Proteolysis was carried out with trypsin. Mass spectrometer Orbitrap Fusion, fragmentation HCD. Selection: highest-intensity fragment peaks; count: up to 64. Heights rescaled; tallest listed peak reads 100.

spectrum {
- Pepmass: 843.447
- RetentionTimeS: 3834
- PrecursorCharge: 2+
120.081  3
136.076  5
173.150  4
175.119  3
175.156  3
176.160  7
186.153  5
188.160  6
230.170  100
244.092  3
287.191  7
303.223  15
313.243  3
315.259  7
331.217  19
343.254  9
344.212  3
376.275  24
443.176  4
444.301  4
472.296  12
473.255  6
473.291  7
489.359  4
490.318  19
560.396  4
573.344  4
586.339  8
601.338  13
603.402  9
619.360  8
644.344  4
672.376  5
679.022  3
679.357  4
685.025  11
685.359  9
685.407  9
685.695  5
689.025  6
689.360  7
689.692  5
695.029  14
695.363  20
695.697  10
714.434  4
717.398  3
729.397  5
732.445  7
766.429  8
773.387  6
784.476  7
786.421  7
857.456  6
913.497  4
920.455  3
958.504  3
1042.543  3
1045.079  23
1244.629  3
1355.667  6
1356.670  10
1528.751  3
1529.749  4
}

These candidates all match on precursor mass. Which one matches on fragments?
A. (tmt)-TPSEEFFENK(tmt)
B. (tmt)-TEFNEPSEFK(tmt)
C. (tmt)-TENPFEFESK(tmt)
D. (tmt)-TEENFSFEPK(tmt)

A fits best. The number of matched b and y ions is 11 for A, 3 for B, 3 for C and 3 for D.

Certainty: almost certain, 99%
Ion assignments: 120.081 imm. F | 230.170 cleaved tag | 303.223 a1 | 331.217 b1 | 376.275 y1 | 443.176 int PSEE | 473.291 y2-NH3 | 490.318 y2 | 619.360 y3 | 644.344 b4 | 766.429 y4 | 773.387 b5 | 913.497 y5 | 920.455 b6 | 1042.543 y6 | 1355.667 y9 | 1356.670 y9 M+1